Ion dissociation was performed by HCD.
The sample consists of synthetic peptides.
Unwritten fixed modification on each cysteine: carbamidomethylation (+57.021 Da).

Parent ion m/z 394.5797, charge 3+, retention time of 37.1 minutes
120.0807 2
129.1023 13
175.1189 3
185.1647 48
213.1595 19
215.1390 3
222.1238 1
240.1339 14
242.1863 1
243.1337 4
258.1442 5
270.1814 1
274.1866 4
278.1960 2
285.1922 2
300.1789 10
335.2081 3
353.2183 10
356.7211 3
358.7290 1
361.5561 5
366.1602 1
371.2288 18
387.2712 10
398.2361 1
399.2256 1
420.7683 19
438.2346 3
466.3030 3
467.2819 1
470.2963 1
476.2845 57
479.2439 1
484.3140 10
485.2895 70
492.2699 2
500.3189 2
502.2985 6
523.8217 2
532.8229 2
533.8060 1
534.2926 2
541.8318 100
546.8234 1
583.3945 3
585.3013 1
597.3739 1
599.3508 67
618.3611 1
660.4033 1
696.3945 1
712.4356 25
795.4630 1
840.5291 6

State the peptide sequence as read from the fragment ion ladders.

Since the precursor at m/z 394.5797 has charge 3+, its neutral mass is 1180.717 Da.

y series, reading in from the C-terminus, initial value water plus a proton (19.018):
y1 175.1189: +156.1011 = R
y2 274.1866: +99.0677 = V
y3 387.2712: +113.0846 = L/I
y4 502.2985: +115.0273 = D
y5 599.3508: +97.0523 = P
y6 712.4356: +113.0848 = L/I
y7 840.5291: +128.0935 = K
From the end of the y ladder to the whole peptide (MH+): 341.20 = an unread stretch

b ladder (N-terminus first), start = proton (1.007):
b2 213.1595: +212.1522 = maybe L/I + V; order not shown
b4 470.2963: +257.1368 = maybe E + K, or R + T; order not shown
b 795.4630: +325.1667 = an unread stretch
The gap from the last b ion to the whole peptide (MH+, less water) is 368.25, which corresponds to an unread stretch

Given the precursor mass, the b ion at 213.1595 and the y ion at 840.5291 break bonds that are 129.04 apart: E

That gives {212.1522}EKLPDLVR; these steps do not settle the rest. I and L are not distinguished.

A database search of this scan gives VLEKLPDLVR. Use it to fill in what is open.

212.1522 = VL (calculated 212.152)
Its calculated mass is 1180.718 Da, and the precursor gives 1180.717.

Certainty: 99%
Annotated peaks: 175.1189 (y1) | 274.1866 (y2) | 387.2712 (y3) | 502.2985 (y4) | 599.3508 (y5) | 300.1789 (y5^2) | 712.4356 (y6) | 356.7211 (y6^2) | 840.5291 (y7) | 420.7683 (y7^2) | 485.2895 (y8^2) | 541.8318 (y9^2) | 361.5561 (y9^3) | 213.1595 (b2) | 470.2963 (b4) | 795.4630 (b7) | 398.2361 (b7^2) | 476.2845 (y8-H2O^2) | 532.8229 (y9-H2O^2) | 185.1647 (a2) | 215.1390 (internal LE-CO) | 240.1339 (internal EK-H2O) | 242.1863 (internal KL) | 243.1337 (internal LE) | 258.1442 (internal EK) | 353.2183 (internal LEK-H2O) | 371.2288 (internal LEK) | 484.3140 (internal LEKL)